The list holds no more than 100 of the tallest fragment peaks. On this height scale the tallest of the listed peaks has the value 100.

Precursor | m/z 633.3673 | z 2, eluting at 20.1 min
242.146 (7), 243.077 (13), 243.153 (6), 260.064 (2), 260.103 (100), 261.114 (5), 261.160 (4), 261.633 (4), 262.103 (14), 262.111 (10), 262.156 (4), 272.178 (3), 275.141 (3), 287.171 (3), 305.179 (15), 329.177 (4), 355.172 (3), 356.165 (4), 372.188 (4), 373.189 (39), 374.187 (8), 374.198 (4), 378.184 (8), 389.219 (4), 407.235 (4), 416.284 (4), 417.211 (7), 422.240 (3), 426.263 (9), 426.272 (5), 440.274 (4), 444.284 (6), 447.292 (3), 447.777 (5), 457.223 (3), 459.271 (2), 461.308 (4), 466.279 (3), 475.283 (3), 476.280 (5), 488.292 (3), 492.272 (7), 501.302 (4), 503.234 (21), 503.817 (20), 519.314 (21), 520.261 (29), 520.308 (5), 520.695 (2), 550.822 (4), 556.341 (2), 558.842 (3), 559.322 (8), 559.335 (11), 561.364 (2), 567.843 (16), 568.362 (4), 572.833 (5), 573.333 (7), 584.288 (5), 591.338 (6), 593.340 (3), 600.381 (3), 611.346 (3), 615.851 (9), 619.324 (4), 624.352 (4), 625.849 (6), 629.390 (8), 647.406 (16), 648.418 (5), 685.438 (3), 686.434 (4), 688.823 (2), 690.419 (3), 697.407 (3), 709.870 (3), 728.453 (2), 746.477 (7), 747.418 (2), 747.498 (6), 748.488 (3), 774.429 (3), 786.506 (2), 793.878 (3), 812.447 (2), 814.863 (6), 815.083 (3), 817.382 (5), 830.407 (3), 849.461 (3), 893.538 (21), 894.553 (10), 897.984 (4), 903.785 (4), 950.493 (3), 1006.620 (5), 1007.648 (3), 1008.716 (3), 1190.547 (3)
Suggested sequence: MQIFVKTLTGK [99%]
PTMs: none | Molecular formula: C58H100N14O15S | Error: -1.0 ppm | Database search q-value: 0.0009 | Stretches of unproven order: T7-L8, T9-K11
Ions assigned: 305.179 (y3), 519.314 (y5), 647.406 (y6), 746.477 (y7), 893.538 (y8), 1006.620 (y9), 503.817 (y9++), 567.843 (y10++), 260.103 (b2), 373.189 (b3), 520.261 (b4), 619.324 (b5), 747.418 (b6), 287.171 (y3-H2O), 501.302 (y5-H2O), 629.390 (y6-H2O), 728.453 (y7-H2O), 558.842 (y10-H2O++), 559.335 (y10-NH3++), 243.077 (b2-NH3), 355.172 (b3-H2O), 356.165 (b3-NH3), 503.234 (b4-NH3), 624.352 (prec-H2O++), 261.160 (internal IF), 389.219 (internal QIF), 476.280 (internal FVKT)

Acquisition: The digesting enzyme was trypsin. Instrument: timsTOF SCP.